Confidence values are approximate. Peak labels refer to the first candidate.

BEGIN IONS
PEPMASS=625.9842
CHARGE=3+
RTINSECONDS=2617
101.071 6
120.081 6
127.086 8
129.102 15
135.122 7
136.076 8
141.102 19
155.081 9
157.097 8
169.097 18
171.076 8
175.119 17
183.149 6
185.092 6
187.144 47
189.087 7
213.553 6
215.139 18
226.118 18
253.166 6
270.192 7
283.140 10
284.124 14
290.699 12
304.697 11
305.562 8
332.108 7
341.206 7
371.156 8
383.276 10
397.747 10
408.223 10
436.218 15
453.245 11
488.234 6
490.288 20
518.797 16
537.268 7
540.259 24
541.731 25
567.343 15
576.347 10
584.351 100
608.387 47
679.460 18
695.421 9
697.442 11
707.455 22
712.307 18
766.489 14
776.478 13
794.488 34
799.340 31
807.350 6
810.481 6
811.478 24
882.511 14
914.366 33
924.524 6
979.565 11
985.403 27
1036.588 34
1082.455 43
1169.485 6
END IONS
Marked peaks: 175.119 -> y1; 540.259 -> y4; 712.307 -> y6; 799.340 -> y7; 914.366 -> y8; 985.403 -> y9; 1082.455 -> y10; 541.731 -> y10++; 1169.485 -> y11; 270.192 -> b2; 383.276 -> b3; 608.387 -> b5; 304.697 -> b5++; 707.455 -> b6; 794.488 -> b7; 397.747 -> b7++; 253.166 -> b2-NH3; 127.086 -> b2-NH3++; 776.478 -> b7-H2O; 679.460 -> a6; 766.489 -> a7; 284.124 -> internal PAD; 371.156 -> internal SPAD; 101.071 -> imm(Q); 136.076 -> imm(Y)
Best match: LRLPQVSPADSGDYVCR (prob. 0.99)
Mods: none
Molecular formula: C80H130N24O26S
Calculated monoisotopic mass: 1874.9309 Da
Share of listed intensity explained: 44%
Cleavages seen: 11 of 16
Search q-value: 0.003
Protein: Basement membrane-specific heparan sulfate proteoglycan core protein (Hspg2, E9PZ16)
Location: 2101-2117
Species: Mus musculus
Order not fixed by the main ion series: L1-R2, P4-Q5, G12-D13, Y14-C16

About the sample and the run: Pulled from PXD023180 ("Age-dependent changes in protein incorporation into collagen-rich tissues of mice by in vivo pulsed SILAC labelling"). This sample is of Mus musculus origin. Sample details: treatment: pulsed SILAC heavy lysine diet. Digestion was done with trypsin. The fragments were produced by HCD.